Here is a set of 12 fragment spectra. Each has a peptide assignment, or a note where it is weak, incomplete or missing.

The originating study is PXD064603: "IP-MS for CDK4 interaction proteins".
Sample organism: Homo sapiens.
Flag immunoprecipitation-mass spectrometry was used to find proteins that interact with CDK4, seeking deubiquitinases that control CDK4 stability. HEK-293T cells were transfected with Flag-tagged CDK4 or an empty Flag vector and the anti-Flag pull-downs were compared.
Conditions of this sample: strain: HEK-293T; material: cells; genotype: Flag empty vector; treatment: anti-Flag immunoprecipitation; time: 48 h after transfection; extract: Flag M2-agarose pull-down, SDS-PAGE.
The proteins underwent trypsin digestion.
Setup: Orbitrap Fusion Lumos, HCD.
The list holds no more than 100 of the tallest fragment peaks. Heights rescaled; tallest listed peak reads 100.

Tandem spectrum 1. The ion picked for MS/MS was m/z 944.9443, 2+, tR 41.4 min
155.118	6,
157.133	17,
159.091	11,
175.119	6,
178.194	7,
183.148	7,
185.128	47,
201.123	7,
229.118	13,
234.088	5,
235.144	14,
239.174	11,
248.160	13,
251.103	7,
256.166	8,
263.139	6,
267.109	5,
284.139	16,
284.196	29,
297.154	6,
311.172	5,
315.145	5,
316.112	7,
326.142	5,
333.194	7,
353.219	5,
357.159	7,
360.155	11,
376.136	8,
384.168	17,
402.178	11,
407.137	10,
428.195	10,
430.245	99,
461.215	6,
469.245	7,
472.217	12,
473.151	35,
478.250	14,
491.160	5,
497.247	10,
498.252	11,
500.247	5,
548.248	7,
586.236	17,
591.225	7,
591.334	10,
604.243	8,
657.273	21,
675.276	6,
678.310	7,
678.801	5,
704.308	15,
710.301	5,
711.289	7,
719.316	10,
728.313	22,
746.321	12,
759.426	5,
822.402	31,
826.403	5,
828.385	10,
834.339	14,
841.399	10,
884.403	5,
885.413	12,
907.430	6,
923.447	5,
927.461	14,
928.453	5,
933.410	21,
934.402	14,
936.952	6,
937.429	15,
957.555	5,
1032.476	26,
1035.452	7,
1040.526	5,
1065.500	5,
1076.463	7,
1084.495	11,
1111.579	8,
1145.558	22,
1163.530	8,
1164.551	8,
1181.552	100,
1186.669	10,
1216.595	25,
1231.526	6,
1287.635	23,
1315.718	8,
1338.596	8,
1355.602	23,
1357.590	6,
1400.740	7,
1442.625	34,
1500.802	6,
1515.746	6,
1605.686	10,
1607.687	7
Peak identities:
ion	m/z
b2	185.13
y12	1442.63
b3	284.20
y11	1355.60
a2	157.13
y4	478.25
y2	248.16
y13	1605.69
y5	591.33
b9-H2O	1035.45
Proposed peptides:
  IAVYSC[+57.0215]PFDGM[+57.0215]ITETK: 0.20
  IAVYSC[+57.0215]PFD[+57.0215]GMITETK: 0.20
Precursor neutral mass: 1887.874 Da

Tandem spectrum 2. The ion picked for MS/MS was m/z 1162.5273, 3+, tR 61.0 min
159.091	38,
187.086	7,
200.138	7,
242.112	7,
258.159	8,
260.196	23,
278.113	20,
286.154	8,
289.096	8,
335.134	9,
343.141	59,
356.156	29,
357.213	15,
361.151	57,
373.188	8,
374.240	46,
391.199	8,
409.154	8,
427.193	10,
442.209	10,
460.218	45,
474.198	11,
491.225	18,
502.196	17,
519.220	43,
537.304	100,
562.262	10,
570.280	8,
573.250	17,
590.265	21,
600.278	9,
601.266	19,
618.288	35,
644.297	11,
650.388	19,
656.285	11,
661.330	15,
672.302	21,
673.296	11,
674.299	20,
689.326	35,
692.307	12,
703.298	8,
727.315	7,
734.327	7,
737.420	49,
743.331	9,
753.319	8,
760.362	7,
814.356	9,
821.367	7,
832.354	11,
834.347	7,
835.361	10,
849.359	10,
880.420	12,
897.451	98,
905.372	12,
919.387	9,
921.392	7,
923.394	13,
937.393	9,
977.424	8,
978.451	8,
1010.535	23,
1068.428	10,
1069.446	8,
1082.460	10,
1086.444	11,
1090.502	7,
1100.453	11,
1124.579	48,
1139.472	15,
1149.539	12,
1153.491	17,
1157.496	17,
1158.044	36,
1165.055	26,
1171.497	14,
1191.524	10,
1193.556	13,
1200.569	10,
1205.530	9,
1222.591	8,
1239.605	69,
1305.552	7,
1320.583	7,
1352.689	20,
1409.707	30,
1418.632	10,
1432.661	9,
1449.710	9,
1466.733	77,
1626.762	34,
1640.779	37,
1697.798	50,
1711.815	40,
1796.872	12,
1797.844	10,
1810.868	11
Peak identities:
ion	m/z
y4	537.30
y7	897.45
y13	1466.73
y10	1239.61
b3-H2O	343.14
b3	361.15
y6	737.42
y9	1124.58
y3	374.24
b4	460.22
int(PSGNY)	519.22
y15	1711.82
Imm-W	159.09
y14	1640.78
int(PSGNYV)	618.29
y12	1409.71
int(PSGN)	356.16
y21^2	1165.06
y8	1010.54
y2	260.20
int(NY)	278.11
y11	1352.69
b6-H2O	674.30
y5	650.39
b5-H2O	573.25
b10-H2O	1139.47
y3-NH3	357.21
b8-H2O	905.37
y7-NH3	880.42
b6	692.31
b9	1086.44
b9-H2O	1068.43
b4-H2O	442.21
y22^2	1200.57
y13-NH3	1449.71
int(GNY)	335.13
int(WV-CO)	258.16
int(WV)	286.15
int(IYN)	391.20
int(C[+71.0371]GG)	289.10
int(SWV)	373.19
int(PSG)	242.11
Proposed peptides:
  SSWVMTC[+57.0215]AYAPSGNYVAC[+71.0371]GGLDNIC[+57.0215]SIYNLK: 0.90
Formula: C151H229N39O48S4; Monoisotopic mass: 3484.5560 Da; Explained intensity: 63%; Precursor neutral mass: 3484.560 Da

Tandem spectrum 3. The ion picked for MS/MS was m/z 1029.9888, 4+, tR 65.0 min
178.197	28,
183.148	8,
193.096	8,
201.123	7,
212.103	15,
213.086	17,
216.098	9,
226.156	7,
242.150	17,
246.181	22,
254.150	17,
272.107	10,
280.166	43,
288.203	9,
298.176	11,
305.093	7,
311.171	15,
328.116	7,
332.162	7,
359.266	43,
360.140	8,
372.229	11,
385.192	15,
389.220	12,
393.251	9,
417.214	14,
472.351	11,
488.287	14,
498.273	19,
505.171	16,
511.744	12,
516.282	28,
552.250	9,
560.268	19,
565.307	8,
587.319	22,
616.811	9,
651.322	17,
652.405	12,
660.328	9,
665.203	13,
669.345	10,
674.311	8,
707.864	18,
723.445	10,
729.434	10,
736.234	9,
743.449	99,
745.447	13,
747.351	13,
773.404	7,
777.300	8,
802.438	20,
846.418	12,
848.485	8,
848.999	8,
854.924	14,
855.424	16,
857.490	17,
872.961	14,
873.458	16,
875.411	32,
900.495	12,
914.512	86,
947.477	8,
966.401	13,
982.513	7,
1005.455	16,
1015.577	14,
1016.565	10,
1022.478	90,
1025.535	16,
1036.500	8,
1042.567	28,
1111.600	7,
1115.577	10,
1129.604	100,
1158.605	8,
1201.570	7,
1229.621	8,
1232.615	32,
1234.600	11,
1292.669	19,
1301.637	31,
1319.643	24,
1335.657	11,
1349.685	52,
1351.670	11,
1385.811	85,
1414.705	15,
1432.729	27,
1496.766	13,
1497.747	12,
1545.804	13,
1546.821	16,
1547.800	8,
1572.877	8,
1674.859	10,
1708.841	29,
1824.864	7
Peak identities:
ion	m/z
y10	1129.60
y6	743.45
b9	1022.48
y8	914.51
y12	1349.69
int(PIS-H2O)	280.17
y3	359.27
b11	1232.62
b8	875.41
b12-H2O	1301.64
y15	1708.84
b5	516.28
y9	1042.57
b13	1432.73
b12	1319.64
b6	587.32
y2	246.18
y11	1292.67
b5-H2O	498.27
b3	254.15
y7	857.49
int(LQ)	242.15
int(DP)	213.09
y15^2 M+1	855.42
b9-NH3	1005.46
y9-NH3	1025.54
int(NP)	212.10
int(PC[+71.0371]I)	385.19
y15^2	854.92
a5	488.29
b4	417.21
b7	747.35
y13	1496.77
b14	1545.80
int(PISLLQ)	652.41
y15-NH3^2	846.42
a4	389.22
y6^2	372.23
int(PIS)	298.18
y4	472.35
int(PC[+71.0371])	272.11
int(SQ)	216.10
y10^2	565.31
int(C[+57.0215]SG)	305.09
a3	226.16
int(DPD)	328.12
int(IS)	201.12
y10-H2O	1111.60
Proposed peptides:
  GPVYVAC[+57.0215]QFPISLLQAC[+57.0215]SGMNDPDFGYSQGNPC[+71.0371]ILVK: 0.75
Precursor neutral mass: 4115.926 Da

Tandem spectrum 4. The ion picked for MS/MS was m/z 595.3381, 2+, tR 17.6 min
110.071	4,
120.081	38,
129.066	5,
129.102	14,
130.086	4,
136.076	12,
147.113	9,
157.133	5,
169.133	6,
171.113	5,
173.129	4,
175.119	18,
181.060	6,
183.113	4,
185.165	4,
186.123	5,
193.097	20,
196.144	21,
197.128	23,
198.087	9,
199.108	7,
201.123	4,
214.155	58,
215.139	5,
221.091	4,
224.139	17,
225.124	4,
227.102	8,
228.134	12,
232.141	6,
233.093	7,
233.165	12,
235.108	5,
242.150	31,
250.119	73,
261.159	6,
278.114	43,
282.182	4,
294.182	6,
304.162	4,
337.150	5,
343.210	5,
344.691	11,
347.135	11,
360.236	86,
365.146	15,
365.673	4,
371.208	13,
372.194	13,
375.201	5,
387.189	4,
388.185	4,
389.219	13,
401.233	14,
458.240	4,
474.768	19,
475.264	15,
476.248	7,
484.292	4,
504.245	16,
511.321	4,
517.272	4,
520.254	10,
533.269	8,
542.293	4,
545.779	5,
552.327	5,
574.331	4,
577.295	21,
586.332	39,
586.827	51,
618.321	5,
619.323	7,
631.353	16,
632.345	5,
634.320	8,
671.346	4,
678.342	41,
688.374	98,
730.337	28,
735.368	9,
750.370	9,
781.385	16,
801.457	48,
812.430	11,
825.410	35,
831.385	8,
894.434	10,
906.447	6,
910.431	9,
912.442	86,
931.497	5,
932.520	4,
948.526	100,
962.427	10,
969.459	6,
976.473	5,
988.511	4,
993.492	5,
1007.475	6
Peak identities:
ion	m/z
y8	948.53
y6	688.37
y2	360.24
a2	214.16
p-NH3^2	586.83
y7	801.46
p-H2O^2	586.33
Imm-F	120.08
b2	242.15
y8^2	474.77
y1	175.12
b2-H2O	224.14
y5	631.35
y3	475.26
y7^2	401.23
b3-NH3	372.19
b3	389.22
b3-H2O	371.21
int(LGG)	228.13
int(IF-CO)	233.17
y6^2	344.69
b8-H2O	812.43
int(IF)	261.16
y8-NH3	931.50
int(FLGG)	375.20
y2-NH3	343.21
int(LG)	171.11
y3-NH3	458.24
b2-NH3	225.12
b5-NH3	542.29
y4	574.33
b4-H2O	484.29
y6-NH3	671.35
Proposed peptides:
  QIFLGGVDK[+57.0215]R: 0.75
Precursor neutral mass: 1188.662 Da

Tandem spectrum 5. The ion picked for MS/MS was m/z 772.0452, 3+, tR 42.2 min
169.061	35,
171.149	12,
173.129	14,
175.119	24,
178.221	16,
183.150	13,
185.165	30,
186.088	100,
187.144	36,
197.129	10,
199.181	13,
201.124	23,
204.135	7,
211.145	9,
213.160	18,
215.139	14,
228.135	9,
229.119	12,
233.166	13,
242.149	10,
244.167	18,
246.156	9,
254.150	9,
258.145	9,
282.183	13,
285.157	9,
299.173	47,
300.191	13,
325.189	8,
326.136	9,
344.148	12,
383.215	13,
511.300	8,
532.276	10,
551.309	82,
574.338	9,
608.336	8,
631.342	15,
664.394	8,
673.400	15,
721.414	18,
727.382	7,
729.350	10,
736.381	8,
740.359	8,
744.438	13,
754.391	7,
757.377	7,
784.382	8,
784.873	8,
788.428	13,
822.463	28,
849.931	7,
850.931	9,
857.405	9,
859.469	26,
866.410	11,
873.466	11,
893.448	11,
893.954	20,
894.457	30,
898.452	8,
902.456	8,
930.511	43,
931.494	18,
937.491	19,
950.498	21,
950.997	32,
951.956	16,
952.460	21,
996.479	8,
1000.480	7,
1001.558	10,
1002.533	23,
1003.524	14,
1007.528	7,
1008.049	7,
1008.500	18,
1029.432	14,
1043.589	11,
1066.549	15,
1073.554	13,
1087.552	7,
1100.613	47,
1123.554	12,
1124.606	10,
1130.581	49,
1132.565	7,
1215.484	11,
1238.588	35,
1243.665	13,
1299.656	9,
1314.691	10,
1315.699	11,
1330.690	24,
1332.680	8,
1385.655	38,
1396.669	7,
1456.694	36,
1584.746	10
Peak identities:
ion	m/z
b2	186.09
y5	551.31
b3	299.17
y12	1385.66
y13	1456.69
b2-NH3	169.06
y11	1238.59
y8	822.46
y1	175.12
y17^2 M+1	952.46
y9	937.49
y18^2	1008.50
y7	721.41
y17^2	951.96
y3	383.22
int(LPA)	282.18
y10	1123.55
y15^2	866.41
y14	1584.75
y2	246.16
int(IGN)	285.16
y15-H2O^2	857.41
y6	664.39
Proposed peptides:
  GQIIGNFQAFDE[+57.0215]DTGLPAHAR: 0.65
  GQIIGNFQAFD[+57.0215]EDTGLPAHAR: 0.20
Protein: Desmoglein-2 (DSG2, Q14126); Protein positions: 407-427; Taxon: Homo sapiens; Precursor neutral mass: 2313.114 Da

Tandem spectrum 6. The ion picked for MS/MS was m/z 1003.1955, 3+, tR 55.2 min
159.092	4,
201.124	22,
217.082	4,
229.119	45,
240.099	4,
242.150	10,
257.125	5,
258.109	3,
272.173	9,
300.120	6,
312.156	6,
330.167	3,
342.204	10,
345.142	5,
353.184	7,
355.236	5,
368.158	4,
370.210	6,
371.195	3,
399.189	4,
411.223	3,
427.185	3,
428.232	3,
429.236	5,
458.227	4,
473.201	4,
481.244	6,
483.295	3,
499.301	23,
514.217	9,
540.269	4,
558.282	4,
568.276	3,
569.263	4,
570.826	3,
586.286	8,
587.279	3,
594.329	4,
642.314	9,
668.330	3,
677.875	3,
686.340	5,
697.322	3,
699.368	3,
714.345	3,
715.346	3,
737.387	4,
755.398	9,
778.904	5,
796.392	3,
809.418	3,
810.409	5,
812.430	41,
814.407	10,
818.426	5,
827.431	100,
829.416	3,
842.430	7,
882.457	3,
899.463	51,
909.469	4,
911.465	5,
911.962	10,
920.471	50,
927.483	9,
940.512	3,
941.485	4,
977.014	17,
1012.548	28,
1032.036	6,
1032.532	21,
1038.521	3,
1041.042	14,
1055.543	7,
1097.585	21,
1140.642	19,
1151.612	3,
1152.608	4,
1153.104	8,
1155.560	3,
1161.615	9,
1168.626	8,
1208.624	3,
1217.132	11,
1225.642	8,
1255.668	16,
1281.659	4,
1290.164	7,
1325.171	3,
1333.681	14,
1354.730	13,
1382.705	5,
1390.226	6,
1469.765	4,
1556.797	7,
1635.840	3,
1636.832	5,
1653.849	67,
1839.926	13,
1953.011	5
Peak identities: nothing assigned
Proposed peptides: not identified
Precursor neutral mass: 3006.565 Da

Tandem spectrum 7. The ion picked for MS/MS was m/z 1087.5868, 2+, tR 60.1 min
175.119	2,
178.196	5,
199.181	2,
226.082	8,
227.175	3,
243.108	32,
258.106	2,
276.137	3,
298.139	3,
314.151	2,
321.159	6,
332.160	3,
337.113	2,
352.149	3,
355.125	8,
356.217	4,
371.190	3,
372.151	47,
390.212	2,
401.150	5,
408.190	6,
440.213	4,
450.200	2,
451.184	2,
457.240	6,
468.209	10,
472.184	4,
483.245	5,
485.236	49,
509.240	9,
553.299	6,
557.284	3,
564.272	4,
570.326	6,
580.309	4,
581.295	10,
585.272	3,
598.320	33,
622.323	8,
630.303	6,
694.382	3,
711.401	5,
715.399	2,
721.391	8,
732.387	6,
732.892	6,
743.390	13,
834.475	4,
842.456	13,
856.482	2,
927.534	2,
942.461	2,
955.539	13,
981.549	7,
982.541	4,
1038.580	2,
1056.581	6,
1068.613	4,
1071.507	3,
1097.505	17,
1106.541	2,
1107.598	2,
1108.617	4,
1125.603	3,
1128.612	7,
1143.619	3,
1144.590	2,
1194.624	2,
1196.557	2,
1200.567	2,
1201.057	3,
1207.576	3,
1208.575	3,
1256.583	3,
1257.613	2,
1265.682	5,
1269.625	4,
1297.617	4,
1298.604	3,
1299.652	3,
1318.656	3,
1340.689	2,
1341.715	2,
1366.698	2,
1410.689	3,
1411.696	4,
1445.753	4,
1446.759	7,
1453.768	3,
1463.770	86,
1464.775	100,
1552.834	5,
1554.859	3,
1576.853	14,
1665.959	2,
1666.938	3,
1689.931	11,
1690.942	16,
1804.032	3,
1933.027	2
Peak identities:
ion	m/z
y12 M+1	1464.78
y12	1463.77
b4	485.24
b3	372.15
b5	598.32
b2	243.11
y14 M+1	1690.94
y13	1576.85
int(PTHFFI)	743.39
y14	1689.93
b5-NH3	581.30
b4-NH3	468.21
y4	509.24
b3-NH3	355.13
b2-NH3	226.08
y6	721.39
y5	622.32
y8	981.55
y9	1128.61
y12-NH3	1446.76
y2	321.16
y3	408.19
y12^2 M+1	732.89
int(PTHFF)	630.30
a5	570.33
a4	457.24
y12^2	732.39
y10	1265.68
b6	711.40
b13	1552.83
y12-H2O	1445.75
y7	834.48
b5-H2O	580.31
int(EIL)	356.22
b12	1453.77
int(IL)	227.18
b6-NH3	694.38
int(QEI)	371.19
int(QE)	258.11
int(IL-CO)	199.18
b11	1340.69
Proposed peptides:
  NQEILIPTHFFIVLTSC[+71.0371]K: 0.65
Precursor neutral mass: 2173.159 Da

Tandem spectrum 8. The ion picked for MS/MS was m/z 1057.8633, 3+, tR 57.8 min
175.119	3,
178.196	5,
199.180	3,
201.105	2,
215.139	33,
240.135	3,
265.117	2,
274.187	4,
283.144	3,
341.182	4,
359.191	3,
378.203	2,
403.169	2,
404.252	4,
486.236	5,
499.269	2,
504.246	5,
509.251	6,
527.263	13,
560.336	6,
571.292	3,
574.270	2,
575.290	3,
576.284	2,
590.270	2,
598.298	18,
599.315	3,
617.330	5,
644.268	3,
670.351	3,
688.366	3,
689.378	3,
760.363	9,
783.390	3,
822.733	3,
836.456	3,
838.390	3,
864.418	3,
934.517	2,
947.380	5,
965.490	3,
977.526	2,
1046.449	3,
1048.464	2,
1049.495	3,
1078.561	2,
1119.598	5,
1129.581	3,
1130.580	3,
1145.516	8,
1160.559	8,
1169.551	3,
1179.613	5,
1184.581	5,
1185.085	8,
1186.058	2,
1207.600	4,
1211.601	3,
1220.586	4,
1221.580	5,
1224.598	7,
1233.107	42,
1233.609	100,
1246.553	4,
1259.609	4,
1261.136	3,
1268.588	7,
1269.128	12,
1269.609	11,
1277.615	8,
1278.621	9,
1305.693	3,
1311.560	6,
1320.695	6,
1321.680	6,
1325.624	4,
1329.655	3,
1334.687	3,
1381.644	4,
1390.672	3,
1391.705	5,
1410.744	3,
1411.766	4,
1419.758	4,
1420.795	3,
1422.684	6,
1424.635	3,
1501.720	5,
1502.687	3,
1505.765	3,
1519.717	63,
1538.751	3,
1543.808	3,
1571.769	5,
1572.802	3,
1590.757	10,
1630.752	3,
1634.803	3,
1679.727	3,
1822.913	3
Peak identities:
ion	m/z
y22^2 M+1	1233.61
b15-H2O	1519.72
y22^2	1233.11
y21^2 M+1	1185.09
y22-NH3^2	1224.60
y11	1320.70
y5	560.34
y21^2	1184.58
b6-H2O	617.33
b5-H2O	504.25
y10	1207.60
y3	404.25
b4-H2O	341.18
y12	1419.76
y23-H2O^2	1259.61
y6	689.38
y8	965.49
y7	836.46
b7-H2O	688.37
b3-H2O	240.14
b4	359.19
int(PPGNYD)	644.27
int(TYI)	378.20
y9	1078.56
Proposed peptides:
  GTVTYIAPPGNYDTSDVVLELEFEGVKEK via the M+1 peak: 0.45
  GTVTYIAPPGN[+0.9840]YDTSDVVLELEFEGVKEK: 0.30
Precursor neutral mass: 3170.568 Da (M+1 peak)

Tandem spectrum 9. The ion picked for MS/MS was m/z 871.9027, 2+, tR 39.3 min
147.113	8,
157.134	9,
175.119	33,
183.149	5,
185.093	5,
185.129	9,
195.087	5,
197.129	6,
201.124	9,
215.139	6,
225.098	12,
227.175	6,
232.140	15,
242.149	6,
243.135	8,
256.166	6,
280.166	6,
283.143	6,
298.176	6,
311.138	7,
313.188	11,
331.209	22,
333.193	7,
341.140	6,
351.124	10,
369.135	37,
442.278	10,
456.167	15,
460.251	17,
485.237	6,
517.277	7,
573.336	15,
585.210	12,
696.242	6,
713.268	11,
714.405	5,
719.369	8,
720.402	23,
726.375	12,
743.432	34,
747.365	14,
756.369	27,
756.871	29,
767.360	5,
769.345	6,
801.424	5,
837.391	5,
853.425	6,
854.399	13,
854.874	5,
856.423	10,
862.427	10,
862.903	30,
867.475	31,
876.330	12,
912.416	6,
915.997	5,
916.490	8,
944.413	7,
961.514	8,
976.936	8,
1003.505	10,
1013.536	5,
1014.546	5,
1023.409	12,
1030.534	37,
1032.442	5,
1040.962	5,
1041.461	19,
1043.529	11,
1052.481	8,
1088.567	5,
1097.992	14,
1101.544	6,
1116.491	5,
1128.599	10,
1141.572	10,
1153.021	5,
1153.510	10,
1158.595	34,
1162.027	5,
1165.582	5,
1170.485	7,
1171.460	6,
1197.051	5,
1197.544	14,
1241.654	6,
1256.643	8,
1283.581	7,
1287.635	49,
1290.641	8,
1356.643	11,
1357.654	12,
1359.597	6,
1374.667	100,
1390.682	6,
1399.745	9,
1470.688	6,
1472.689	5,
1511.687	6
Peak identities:
ion	m/z
y11	1374.67
y10	1287.64
b3	369.14
y8	1030.53
y9	1158.60
y1	175.12
y7	867.48
p-H2O^2	862.90
y12^2 M+1	756.87
y12^2	756.37
y6	720.40
y3	331.21
y4	460.25
y5	573.34
y2	232.14
b4	456.17
y12-H2O^2	747.37
b7	876.33
y11-NH3	1357.65
b8	1023.41
b5	585.21
int(HS)	225.10
y11-H2O	1356.64
b6	713.27
b3-H2O	351.12
y9-NH3	1141.57
int(LE)	243.14
int(YF)	311.14
int(LE-CO)	215.14
a3	341.14
int(YF-CO)	283.14
b6-NH3	696.24
int(GH)	195.09
Proposed peptides:
  C[+71.0371]GHSEQYFFLEVGR: 0.75
Precursor neutral mass: 1741.791 Da

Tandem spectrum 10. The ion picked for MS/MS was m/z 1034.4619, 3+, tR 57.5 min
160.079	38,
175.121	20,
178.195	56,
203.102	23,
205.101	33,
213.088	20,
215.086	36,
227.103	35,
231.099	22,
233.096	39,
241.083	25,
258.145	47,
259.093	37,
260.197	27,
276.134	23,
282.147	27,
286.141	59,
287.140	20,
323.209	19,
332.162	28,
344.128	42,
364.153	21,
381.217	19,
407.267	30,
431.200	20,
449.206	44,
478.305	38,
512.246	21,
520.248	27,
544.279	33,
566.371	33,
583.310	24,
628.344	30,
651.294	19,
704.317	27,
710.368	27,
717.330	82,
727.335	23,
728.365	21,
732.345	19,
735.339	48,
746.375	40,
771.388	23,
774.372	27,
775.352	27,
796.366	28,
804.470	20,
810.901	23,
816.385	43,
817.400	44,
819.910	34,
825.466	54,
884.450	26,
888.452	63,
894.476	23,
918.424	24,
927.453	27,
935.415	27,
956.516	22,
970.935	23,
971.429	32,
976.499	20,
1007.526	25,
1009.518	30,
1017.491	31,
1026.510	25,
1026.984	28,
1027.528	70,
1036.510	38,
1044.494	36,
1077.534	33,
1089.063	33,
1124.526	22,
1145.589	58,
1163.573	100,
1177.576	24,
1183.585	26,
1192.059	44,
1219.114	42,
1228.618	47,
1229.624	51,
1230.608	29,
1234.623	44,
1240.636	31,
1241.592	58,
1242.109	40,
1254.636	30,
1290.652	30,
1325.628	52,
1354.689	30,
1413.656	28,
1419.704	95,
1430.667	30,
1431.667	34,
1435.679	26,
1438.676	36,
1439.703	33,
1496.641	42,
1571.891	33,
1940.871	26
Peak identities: nothing assigned
Proposed peptides: unknown
Precursor neutral mass: 3100.364 Da

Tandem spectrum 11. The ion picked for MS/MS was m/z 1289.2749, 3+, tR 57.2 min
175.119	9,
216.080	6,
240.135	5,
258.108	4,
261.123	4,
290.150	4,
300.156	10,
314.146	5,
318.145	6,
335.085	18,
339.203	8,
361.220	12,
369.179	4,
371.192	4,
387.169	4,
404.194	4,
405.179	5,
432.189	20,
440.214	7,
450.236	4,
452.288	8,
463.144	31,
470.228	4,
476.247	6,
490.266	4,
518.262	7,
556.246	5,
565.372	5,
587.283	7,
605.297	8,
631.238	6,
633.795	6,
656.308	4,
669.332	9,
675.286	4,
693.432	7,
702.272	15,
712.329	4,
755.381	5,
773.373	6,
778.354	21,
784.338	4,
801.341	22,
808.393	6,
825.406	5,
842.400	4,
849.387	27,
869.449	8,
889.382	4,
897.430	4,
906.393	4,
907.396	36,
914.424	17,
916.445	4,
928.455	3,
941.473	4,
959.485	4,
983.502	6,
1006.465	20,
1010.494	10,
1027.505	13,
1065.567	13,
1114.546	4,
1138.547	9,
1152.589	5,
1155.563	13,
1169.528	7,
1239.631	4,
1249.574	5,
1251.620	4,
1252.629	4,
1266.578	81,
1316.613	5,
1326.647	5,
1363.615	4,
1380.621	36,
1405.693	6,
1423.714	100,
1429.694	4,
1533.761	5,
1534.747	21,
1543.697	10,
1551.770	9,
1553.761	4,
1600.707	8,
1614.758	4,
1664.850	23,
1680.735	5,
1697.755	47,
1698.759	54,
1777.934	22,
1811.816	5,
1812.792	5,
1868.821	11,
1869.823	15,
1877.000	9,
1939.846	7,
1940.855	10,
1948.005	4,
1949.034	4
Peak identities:
ion	m/z
y10	1266.58
y14 M+1	1698.76
y14	1697.76
y7	907.40
y11	1380.62
y14^2	849.39
y6	778.35
int(NPGY)	432.19
y8	1006.47
y16 M+1	1869.82
y3	361.22
y16	1868.82
b3	300.16
y17 M+1	1940.86
y12	1543.70
y1	175.12
y13	1600.71
b6	605.30
y9	1169.53
b5	518.26
y17	1939.85
b6-H2O	587.28
int(PGY)	318.15
b8	773.37
y10^2	633.80
y4	476.25
int(ADAF)	405.18
b8-H2O	755.38
int(NAQ)	314.15
b13	1316.61
y15	1811.82
y14-NH3	1680.74
b16	1614.76
b10-H2O	941.47
int(ADA)	258.11
int(PASVD)	470.23
b9-H2O	842.40
y7-H2O	889.38
b4	371.19
b14	1429.69
b10	959.49
a5	490.27
y11-NH3	1363.62
y15^2	906.39
Proposed peptides:
  IADAFSPASVDNQLNAQLAAGNPGYNPYVEC[+71.0371]QDSVR: 0.75
Precursor neutral mass: 3864.803 Da

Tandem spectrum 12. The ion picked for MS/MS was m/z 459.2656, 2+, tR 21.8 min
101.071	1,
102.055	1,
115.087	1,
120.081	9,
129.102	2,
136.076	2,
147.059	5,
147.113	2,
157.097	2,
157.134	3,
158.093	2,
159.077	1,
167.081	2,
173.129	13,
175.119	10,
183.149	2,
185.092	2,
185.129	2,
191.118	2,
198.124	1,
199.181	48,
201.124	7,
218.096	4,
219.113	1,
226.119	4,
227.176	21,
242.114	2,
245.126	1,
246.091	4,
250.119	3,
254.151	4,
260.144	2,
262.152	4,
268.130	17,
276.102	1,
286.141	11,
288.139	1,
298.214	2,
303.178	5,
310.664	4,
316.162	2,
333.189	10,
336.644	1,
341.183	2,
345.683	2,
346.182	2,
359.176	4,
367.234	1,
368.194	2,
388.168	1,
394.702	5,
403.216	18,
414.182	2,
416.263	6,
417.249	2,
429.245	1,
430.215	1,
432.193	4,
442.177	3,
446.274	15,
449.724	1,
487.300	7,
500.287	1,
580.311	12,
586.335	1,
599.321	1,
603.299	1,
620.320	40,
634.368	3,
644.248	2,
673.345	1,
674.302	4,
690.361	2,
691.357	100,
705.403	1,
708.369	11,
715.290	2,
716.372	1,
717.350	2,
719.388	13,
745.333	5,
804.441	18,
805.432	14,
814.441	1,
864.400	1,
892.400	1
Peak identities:
ion	m/z
y6	691.36
a2	199.18
y5	620.32
b2	227.18
y7	804.44
y1	175.12
y5^2	310.66
int(LA-CO)	157.13
int(LA)	185.13
y6^2	346.18
b3	298.21
int(IC[+71.0371]-CO)	260.14
y1-NH3	158.09
y6-H2O	673.35
y5-NH3	603.30
int(IC[+71.0371])	288.14
int(TG)	159.08
Proposed peptides:
  ILATGIC[+71.0371]R: 0.60
Precursor neutral mass: 916.517 Da